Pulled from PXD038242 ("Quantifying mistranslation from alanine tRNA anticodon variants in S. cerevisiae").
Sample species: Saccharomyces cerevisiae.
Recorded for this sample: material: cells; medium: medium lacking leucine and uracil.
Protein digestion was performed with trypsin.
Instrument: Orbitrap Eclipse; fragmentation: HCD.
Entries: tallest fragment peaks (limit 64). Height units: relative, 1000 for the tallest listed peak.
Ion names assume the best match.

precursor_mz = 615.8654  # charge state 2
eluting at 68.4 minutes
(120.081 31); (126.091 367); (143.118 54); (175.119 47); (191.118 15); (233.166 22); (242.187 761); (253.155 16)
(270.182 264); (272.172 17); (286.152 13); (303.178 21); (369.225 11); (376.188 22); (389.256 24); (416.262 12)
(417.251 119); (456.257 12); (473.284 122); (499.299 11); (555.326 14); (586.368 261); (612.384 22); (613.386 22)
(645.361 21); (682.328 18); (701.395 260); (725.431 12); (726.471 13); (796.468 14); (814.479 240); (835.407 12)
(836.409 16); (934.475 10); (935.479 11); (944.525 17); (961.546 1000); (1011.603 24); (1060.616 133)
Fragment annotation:
y1 +R 175.119
y2 +Q 303.178
y3 +L 416.262
y4 +G 473.284
y5 +I 586.368
y6 +D 701.395
y7 +L 814.479
y8 +F 961.546
y9 +V 1060.616
b2 +K[Acetyl]V 270.182
b3 +F 417.251
b5 +LD 645.361
y2-NH3 286.152
y4-NH3 456.257
y7-H2O 796.468
y8-NH3 944.525
b2-NH3 253.155
a1 143.118
a2 242.187
a3 389.256
int FLD 376.188
F immonium 120.081
K(ac)-NH3 immonium 126.091
Peptide candidates: {"K[Acetyl]VFLDIGLQR": "secure"}
Modified residues: acetylation on K1 | Formula: C57H95N15O15 | Precursor mass error: +2.5 ppm | Matched intensity: 94% | Cleavages seen: 9 of 9 | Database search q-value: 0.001 | Protein match: Large ribosomal subunit protein uL18 (RPL5, P26321) | Peptide ends: one end was not made by the enzyme | Residues whose order the peaks leave open: none